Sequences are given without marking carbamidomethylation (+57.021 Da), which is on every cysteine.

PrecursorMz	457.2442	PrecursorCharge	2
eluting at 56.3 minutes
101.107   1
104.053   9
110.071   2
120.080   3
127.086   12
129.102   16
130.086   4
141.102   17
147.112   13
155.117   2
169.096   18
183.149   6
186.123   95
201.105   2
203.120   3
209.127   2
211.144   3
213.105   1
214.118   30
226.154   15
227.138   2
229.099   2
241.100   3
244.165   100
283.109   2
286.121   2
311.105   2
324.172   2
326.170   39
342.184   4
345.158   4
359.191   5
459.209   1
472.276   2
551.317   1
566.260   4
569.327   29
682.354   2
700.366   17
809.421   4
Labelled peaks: 147.11 [y1] | 244.17 [y2] | 359.19 [y3] | 472.28 [y4] | 569.33 [y5] | 700.37 [y6] | 214.12 [b2] | 345.16 [b3] | 129.10 [y1-H2O] | 130.09 [y1-NH3] | 226.15 [y2-H2O] | 227.14 [y2-NH3] | 551.32 [y5-H2O] | 682.35 [y6-H2O] | 186.12 [a2] | 183.15 [internal PL-CO] | 201.11 [internal MP-CO] | 211.14 [internal PL] | 229.10 [internal MP] | 326.17 [internal PLD] | 342.18 [internal MPL] | 101.11 [imm. K] | 104.05 [imm. M]
Putative peptide: NVMPLDPK
Confidence: 99%
Modifications: none | Elemental formula: C40H68N10O12S | Error: -0.0 ppm | Explained intensity: 84% | From protein: Large ribosomal subunit protein uL24 (rplX, P0CI78) | Protein positions: 67-74 | Species: Bacillus subtilis

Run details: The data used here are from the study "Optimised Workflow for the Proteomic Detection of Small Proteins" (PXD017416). The sample analysed here came from Bacillus subtilis subsp. subtilis str. 168. Conditions of this sample: strain: 168 trp+; material: cells (intracellular proteins); extract: Lys-C digest; method: Q Exactive, HCD. Fragmentation by HCD.